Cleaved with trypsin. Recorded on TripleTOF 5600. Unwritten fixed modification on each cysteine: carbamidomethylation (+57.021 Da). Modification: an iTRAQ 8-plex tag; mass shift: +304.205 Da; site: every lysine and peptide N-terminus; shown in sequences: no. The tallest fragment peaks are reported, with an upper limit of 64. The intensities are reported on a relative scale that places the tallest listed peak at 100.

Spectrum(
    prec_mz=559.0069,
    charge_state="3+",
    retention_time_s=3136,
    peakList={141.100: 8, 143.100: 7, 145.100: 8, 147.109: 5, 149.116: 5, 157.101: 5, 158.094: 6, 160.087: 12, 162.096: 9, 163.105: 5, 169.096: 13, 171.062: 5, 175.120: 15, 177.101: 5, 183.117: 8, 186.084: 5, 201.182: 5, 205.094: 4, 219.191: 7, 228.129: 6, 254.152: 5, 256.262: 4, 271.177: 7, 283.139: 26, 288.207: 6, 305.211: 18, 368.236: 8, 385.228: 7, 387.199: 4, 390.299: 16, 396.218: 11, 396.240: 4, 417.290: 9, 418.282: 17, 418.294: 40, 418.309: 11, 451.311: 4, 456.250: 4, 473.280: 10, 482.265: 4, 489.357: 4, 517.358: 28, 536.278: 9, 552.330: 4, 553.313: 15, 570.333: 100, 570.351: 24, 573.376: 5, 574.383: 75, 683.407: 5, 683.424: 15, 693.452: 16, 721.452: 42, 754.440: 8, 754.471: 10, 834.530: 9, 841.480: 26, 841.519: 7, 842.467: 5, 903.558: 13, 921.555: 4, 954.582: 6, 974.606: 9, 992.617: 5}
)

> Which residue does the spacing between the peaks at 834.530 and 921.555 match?
Here the gap is 87.025, a match for serine (S) with its residue mass of 87.032.

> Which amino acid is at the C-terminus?
That is arginine (R).

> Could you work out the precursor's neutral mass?
With 1.00728 as the proton mass, (m/z − 1.00728) × 3 = 1673.999 Da.

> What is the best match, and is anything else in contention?
1. LVGFISAIPANIR	0.99

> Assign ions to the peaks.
{"175.120": "y1", "288.207": "y2", "473.280": "y4", "570.333": "y5", "683.424": "y6", "754.471": "y7", "841.480": "y8", "954.582": "y9", "418.294": "b1", "517.358": "b2", "574.383": "b3", "721.452": "b4", "834.530": "b5", "921.555": "b6", "992.617": "b7", "158.094": "y1-NH3", "271.177": "y2-NH3", "456.250": "y4-NH3", "553.313": "y5-NH3", "903.558": "b6-H2O", "974.606": "b7-H2O", "390.299": "a1", "693.452": "a4", "141.100": "int. PA-CO", "169.096": "int. PA", "177.101": "int. GF-CO", "186.084": "int. AN", "205.094": "int. GF", "283.139": "int. PAN", "305.211": "tag ion"}

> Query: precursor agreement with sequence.
Since the calculated m/z is 559.0118, the error works out to -8.7 ppm.

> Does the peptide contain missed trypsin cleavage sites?
No site was missed.